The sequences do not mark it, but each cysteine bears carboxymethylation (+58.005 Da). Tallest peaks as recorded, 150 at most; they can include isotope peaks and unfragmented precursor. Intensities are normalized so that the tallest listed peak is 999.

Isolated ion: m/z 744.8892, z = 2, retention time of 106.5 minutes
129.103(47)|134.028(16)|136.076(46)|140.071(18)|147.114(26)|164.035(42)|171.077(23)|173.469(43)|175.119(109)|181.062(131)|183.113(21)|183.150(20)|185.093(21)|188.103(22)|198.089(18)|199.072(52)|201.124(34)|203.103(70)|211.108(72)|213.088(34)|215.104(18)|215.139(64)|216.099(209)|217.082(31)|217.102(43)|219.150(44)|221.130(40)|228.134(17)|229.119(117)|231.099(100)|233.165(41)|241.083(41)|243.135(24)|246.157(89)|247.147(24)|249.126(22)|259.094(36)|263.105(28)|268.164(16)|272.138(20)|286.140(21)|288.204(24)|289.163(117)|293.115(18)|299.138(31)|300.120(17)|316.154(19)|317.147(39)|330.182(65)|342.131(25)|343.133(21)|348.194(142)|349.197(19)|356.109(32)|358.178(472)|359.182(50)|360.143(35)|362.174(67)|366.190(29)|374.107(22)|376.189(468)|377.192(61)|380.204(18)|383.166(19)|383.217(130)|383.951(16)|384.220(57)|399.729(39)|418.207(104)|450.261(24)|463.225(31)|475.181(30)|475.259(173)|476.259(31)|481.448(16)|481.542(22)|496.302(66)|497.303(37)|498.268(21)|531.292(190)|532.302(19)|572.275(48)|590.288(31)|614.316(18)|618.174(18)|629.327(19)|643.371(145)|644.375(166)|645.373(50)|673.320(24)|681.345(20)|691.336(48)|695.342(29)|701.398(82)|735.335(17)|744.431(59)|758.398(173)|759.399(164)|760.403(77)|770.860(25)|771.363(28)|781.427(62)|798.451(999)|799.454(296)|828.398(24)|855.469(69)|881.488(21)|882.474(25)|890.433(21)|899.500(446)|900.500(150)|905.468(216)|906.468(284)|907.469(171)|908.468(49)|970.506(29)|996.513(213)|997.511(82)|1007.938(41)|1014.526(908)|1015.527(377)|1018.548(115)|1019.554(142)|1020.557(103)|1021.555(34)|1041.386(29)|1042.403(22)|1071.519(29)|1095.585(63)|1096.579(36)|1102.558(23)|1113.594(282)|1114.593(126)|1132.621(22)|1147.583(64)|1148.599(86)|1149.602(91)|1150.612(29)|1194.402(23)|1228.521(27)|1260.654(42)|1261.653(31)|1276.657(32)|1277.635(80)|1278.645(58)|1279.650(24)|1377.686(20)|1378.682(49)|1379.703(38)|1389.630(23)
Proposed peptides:
1. [+27.9949]-VTFVDTPGIIENR 85%
Modified residues: formylation on the N-terminus
Elemental formula: C66H105N17O22
Precursor error: +1.2 ppm
Explained intensity: 59%
Cleavages seen: 11 of 12
Taxon: Sus scrofa
Observed mass: 1487.764 Da
Labelled peaks: 175.12 is y1 | 289.16 is y2 | 418.21 is y3 | 531.29 is y4 | 644.38 is y5 | 701.40 is y6 | 798.45 is y7 | 399.73 is y7++ | 899.50 is y8 | 1014.53 is y9 | 1113.59 is y10 | 1260.65 is y11 | 229.12 is b2 | 376.19 is b3 | 475.26 is b4 | 590.29 is b5 | 691.34 is b6 | 272.14 is y2-NH3 | 781.43 is y7-NH3 | 881.49 is y8-H2O | 882.47 is y8-NH3 | 996.51 is y9-H2O | 1095.59 is y10-H2O | 211.11 is b2-H2O | 358.18 is b3-H2O | 572.28 is b5-H2O | 673.32 is b6-H2O | 201.12 is a2 | 348.19 is a3 | 199.07 is int. DT-H2O | 215.10 is int. VD | 215.14 is int. IE-CO | 217.08 is int. DT | 219.15 is int. FV-CO | 221.13 is int. TF-CO | 243.14 is int. IE | 247.15 is int. FV | 249.13 is int. TF | 268.16 is int. PGI | 316.15 is int. VDT | 362.17 is int. FVD | 349.20 is a3 13C | 359.18 is b3-H2O 13C | 377.19 is b3 13C | 476.26 is b4 13C | 645.37 is y5 13C | 799.45 is y7 13C | 900.50 is y8 13C | 997.51 is y9-H2O 13C | 1015.53 is y9 13C | 1096.58 is y10-H2O 13C | 1114.59 is y10 13C | 1261.65 is y11 13C

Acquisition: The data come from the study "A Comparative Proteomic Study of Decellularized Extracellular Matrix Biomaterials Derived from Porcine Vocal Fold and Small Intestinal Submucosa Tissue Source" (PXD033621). organism=Sus scrofa. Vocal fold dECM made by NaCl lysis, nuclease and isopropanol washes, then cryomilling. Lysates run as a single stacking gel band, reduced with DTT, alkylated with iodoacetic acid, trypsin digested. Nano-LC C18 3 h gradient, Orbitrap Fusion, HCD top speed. The protease here was trypsin. Mass spectrometer used: Orbitrap Fusion.